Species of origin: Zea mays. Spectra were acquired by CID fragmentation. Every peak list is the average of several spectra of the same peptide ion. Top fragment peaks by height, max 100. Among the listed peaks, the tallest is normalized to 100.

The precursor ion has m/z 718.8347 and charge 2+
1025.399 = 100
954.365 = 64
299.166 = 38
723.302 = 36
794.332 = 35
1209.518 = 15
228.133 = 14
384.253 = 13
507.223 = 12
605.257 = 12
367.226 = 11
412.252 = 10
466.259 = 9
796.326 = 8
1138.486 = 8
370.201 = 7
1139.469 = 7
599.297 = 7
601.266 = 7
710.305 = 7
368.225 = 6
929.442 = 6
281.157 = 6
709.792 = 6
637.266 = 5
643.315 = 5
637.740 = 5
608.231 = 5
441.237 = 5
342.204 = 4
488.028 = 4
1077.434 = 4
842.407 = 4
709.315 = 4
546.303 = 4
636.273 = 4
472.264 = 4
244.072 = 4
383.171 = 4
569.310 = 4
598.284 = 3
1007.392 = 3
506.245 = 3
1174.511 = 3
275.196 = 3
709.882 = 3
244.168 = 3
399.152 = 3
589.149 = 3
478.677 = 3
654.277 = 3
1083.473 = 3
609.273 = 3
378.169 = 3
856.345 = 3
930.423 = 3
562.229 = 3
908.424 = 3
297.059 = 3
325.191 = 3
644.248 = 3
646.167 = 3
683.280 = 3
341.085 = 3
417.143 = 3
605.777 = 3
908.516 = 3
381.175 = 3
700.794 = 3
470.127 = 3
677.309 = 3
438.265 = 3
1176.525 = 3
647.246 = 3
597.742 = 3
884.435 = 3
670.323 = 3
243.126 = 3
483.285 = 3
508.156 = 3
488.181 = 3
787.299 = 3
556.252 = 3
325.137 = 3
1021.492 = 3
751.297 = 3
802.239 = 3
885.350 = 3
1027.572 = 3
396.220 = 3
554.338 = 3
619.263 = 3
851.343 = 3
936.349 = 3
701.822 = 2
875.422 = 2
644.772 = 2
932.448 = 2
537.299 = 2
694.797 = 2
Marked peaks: 228.133 -> b2; 281.157 -> b3-H2O; 299.166 -> b3; 370.201 -> int. NAIA; 384.253 -> a4; 412.252 -> b4; 466.259 -> b5-NH3; 483.285 -> b5; 507.223 -> y4; 605.257 -> y11^2+; 636.273 -> y5; 643.315 -> b6; 710.305 -> prec-NH3^2+; 723.302 -> y6; 794.332 -> y7; 930.423 -> b9; 936.349 -> y8-H2O; 954.365 -> y8; 1007.392 -> y9-H2O; 1025.399 -> y9; 1138.486 -> y10; 1209.518 -> y11
Candidate peptides:
* LNAIAC[+57.0215]ASETC[+57.0215]AR [99%]
Modified residues: carbamidomethylation on C6 and carbamidomethylation on C11
Bonds covered: 8 of 12